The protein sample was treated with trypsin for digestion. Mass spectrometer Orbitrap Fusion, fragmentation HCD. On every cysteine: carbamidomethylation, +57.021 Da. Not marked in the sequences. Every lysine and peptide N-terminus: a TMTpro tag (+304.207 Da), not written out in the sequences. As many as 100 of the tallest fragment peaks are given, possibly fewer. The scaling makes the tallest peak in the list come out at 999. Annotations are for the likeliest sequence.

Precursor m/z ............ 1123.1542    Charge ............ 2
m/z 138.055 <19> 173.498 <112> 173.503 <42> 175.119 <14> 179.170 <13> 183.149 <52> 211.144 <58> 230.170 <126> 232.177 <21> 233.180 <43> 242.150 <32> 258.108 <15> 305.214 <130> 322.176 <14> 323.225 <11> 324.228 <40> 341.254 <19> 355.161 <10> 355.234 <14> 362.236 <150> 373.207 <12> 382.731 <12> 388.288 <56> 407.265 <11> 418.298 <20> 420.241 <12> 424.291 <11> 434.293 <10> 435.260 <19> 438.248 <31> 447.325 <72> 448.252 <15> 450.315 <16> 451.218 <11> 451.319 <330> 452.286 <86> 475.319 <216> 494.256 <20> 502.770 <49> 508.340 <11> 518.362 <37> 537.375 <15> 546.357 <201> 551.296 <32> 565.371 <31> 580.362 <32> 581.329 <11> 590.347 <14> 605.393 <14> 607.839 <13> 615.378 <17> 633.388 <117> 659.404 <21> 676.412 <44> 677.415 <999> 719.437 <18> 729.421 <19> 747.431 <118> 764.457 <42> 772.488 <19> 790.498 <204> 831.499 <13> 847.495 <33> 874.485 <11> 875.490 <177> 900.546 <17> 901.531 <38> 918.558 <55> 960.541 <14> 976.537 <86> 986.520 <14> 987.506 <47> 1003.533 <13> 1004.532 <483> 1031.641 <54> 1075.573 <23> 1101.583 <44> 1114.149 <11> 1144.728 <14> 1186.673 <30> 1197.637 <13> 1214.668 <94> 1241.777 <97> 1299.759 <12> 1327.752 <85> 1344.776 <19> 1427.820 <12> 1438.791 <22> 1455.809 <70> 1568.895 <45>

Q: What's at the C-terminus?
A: Lysine, symbol K.

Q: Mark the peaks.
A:
int(PL-28) 183.149
int(PL) 211.144
int(LQ) 242.150
int(QE) 258.108
cleaved tag 305.214
int(PLL) 324.228
int(QEP) 355.161
int(LLQ) 355.234
b1 362.236
y1-17 434.293
a2 447.325
y1 451.319
int(PLLQ) 452.286
b2 475.319
a3 518.362
b3 546.357
int(PLLQL) 565.371
y2 580.362
a4 605.393
b4-18 615.378
b4 633.388
y3-18 659.404
y3 677.415
a5 719.437
b5-18 729.421
b5 747.431
y4-18 772.488
y4 790.498
a6 847.495
b6 875.490
y5-18 900.546
y5-17 901.531
y5 918.558
a7 976.537
b7-18 986.520
b7-17 987.506
b7 1004.532
y6 1031.641
b8 1101.583
prec-18^2 1114.149
y7 1144.728
a9 1186.673
b9-17 1197.637
b9 1214.668
y8 1241.777
a10 1299.759
b10 1327.752
a11 1427.820
b11-17 1438.791
b11 1455.809
b12 1568.895

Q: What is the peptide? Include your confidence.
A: {"GLASNQEPLLQLPEK": "99%"}

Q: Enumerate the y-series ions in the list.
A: y1, y2, y3, y4, y5, y6, y7 and y8.